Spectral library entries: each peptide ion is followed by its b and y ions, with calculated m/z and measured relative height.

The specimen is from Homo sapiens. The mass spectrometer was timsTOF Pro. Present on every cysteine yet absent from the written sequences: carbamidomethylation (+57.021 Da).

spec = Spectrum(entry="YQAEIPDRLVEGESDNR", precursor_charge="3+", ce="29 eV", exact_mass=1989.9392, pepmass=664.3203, mz=[289.162,292.129,363.166,453.202,491.221,492.209,543.783,587.794,605.293,620.263,677.285,693.834,750.376,750.870,806.328,814.897,850.416,851.900,905.396,914.445,1185.626], intensity=[22,35,21,21,14,17,27,8,19,9,17,65,17,17,20,29,100,29,17,22,22], annotation=["y2","b2","b3","y8++","y4","b4","b9++","y10++","b5","y5","y6","y12++","y13++","b13++","y7","y14++","y15++","b15++","y8","y16++","b10"])

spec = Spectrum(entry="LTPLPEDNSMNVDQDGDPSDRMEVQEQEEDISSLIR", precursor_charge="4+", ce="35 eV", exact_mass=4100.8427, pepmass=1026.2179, mz=[288.203,312.192,401.287,425.276,466.756,488.319,522.329,531.277,575.351,595.307,651.371,659.828,688.435,723.857,766.398,773.391,803.462,880.441,932.505,967.473,981.483,1038.997,1061.547,1098.514,1131.039,1189.606,1212.557,1214.523,1217.064,1279.045,1311.625,1318.649,1328.579,1338.606,1521.159,1585.680], intensity=[33,44,53,50,54,97,35,35,100,52,16,44,95,69,28,33,42,18,36,26,27,39,36,27,48,26,28,21,38,18,9,18,32,26,32,5], annotation=["y2","b3","y3","b4","y8++","y4","b5","y9++","y5","y10++","b6","y11++","y6","y12++","b7","y13++","y7","b8","y8","b9","y16++","y17++","y9","b10","y19++","y10","b11","b22++","y21++","b23++","b12","y11","b24++","y23++","b27++","b28++"])

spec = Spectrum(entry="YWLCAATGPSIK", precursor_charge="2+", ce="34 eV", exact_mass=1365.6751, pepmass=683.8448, mz=[350.150,444.282,463.234,501.303,602.351,623.265,673.388,694.302,744.425,866.387,904.456,923.408,1017.540], intensity=[100,42,22,44,60,43,78,13,66,39,28,30,78], annotation=["b2","y4","b3","y5","y6","b4","y7","b5","y8","b7","y9","b8","y10"])

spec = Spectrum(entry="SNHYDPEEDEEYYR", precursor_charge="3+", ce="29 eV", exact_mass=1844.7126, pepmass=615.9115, mz=[309.119,338.182,339.141,357.646,422.167,486.688,501.246,502.204,502.204,617.231,630.288,673.244,714.284,759.331,843.327,874.358,879.848,972.369,1003.400,1087.396,1132.443], intensity=[58,59,49,86,28,39,45,21,22,100,40,29,15,21,38,12,9,33,13,21,21], annotation=["b5++","y2","b3","b6++","b7++","b8++","y3","y7++","b4","b5","y4","b11++","b6","y5","b7","y6","y13++","b8","y7","b9","y8"])

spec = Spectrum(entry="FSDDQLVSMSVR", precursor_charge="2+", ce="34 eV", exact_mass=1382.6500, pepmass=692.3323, mz=[235.108,350.135,361.219,465.162,492.260,579.292,593.220,678.360,706.304,791.444,805.373,919.503,1034.530,1149.557,1236.589], intensity=[18,16,31,33,41,100,21,66,23,24,22,18,6,21,14], annotation=["b2","b3","y3","b4","y4","y5","b5","y6","b6","y7","b7","y8","y9","y10","y11"])

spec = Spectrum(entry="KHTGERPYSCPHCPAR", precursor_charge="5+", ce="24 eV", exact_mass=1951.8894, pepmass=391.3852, mz=[266.161,343.209,369.179,485.249,503.239,640.298,737.351,765.340,1147.477], intensity=[59,56,100,83,45,41,56,45,39], annotation=["b2","y3","y6++","b8++","y4","y5","y6","y12++","y9"])